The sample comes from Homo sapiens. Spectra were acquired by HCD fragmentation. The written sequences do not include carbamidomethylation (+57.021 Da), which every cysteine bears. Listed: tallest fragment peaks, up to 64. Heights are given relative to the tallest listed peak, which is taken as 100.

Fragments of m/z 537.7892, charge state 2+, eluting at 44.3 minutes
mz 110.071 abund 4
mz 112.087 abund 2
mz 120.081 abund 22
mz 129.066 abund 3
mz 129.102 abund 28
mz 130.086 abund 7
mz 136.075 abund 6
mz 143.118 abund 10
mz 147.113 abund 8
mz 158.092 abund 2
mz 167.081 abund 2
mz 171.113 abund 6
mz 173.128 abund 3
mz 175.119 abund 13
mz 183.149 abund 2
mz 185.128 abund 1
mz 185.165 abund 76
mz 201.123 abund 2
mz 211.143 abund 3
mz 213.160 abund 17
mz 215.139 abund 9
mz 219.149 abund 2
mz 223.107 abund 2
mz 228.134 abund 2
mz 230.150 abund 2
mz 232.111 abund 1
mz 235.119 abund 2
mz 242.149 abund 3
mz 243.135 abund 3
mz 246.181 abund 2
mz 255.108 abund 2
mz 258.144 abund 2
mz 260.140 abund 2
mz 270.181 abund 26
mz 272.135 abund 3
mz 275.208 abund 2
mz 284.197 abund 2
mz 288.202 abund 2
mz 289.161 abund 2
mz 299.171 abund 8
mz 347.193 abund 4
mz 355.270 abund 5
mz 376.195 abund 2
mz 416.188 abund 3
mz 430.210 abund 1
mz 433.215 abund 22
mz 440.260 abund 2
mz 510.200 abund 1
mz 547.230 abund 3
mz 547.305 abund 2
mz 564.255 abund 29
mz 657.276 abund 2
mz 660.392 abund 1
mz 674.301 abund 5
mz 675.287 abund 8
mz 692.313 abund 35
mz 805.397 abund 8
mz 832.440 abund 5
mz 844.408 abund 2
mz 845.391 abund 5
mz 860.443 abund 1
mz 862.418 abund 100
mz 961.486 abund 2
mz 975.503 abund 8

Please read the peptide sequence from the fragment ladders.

Precursor m/z 537.7892, charge 2+, neutral mass 1073.564 Da.

y ladder (C-terminus first), start = water + proton (19.018):
y1 175.119: +156.101 = R
y2 289.161: +114.042 = N
y3 376.195: +87.034 = S
y4 433.215: +57.020 = G
y5 564.255: +131.040 = M
y6 692.313: +128.058 = Q
y7 805.397: +113.084 = L/I
y8 862.418: +57.021 = G
y9 975.503: +113.085 = L/I
From the last y ion to the whole peptide (MH+): 99.07 = V

b-ion series, N-terminus onward, starting at 1.007 (a proton):
b2 213.160: +212.153 = a gap, perhaps L/I + V
b3 270.181: +57.021 = G

Matched peptide: VIGLQMGSNR. Calculated mass: 1073.565 Da. The masses do not tell L from I, so that choice is not read from the ladders.

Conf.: secure
Peak assignments: 175.119 y1+ +R; 289.161 y2+ +N; 376.195 y3+ +S; 433.215 y4+ +G; 564.255 y5+ +M; 692.313 y6+ +Q; 805.397 y7+ +L; 862.418 y8+ +G; 975.503 y9+ +I; 213.160 b2+ +VI; 270.181 b3+ +G; 158.092 y1-NH3+; 272.135 y2-NH3+; 416.188 y4-NH3+; 547.230 y5-NH3+; 674.301 y6-H2O+; 675.287 y6-NH3+; 844.408 y8-H2O+; 845.391 y8-NH3+; 185.165 a2+; 143.118 int IG-CO; 171.113 int IG; 242.149 int LQ; 284.197 int IGL; 299.171 int GLQ; 430.210 int GLQM; 112.087 immonium R-NH3